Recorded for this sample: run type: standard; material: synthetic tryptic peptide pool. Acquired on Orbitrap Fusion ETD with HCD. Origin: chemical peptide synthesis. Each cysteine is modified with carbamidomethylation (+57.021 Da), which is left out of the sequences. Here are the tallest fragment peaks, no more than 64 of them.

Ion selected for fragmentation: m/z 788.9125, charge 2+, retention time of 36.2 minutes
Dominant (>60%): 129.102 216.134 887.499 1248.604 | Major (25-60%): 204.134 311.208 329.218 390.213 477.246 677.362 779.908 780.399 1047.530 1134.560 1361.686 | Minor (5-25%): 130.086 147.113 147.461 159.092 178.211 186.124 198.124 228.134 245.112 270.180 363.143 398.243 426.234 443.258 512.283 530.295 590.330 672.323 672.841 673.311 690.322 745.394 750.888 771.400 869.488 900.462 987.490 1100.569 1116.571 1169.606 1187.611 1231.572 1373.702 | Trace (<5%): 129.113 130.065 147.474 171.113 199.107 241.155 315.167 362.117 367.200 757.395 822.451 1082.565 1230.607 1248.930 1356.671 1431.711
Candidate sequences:
- SKINSCPLSLSWGK (99%)
Modifications: only the fixed ones | Chemical formula: C69H113N19O21S | Monoisotopic mass: 1575.8079 Da | Intensity explained: 89% | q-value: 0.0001 | Neutral mass: 1575.810 Da
Labelled peaks: [(887.499, "y(8)"), (216.134, "b(2)"), (129.102, "y(1)-H2O"), (1248.604, "y(11)"), (780.399, "precursor-NH3 2+"), (329.218, "b(3)"), (477.246, "y(4)"), (1134.560, "y(10)"), (1361.686, "y(12)"), (204.134, "y(2)"), (1047.530, "y(9)"), (390.213, "y(3)"), (311.208, "b(3)-H2O"), (677.362, "y(6)"), (779.908, "precursor-H2O 2+"), (690.322, "b(6)"), (159.092, "imm W"), (1187.611, "b(11)"), (147.113, "y(1)"), (590.330, "y(5)"), (745.394, "y(13) 2+"), (1100.569, "b(10)"), (443.258, "b(4)"), (426.234, "b(4)-NH3"), (530.295, "b(5)"), (1231.572, "y(11)-NH3"), (198.124, "b(2)-H2O"), (987.490, "b(9)"), (900.462, "b(8)"), (1169.606, "b(11)-H2O"), (130.086, "y(1)-NH3"), (228.134, "int. IN"), (869.488, "y(8)-H2O"), (186.124, "y(2)-H2O"), (672.841, "y(12)-NH3 2+"), (512.283, "b(5)-H2O"), (315.167, "int. INS"), (362.117, "int. NSC"), (1082.565, "b(10)-H2O"), (199.107, "b(2)-NH3"), (1356.671, "b(12)-NH3")]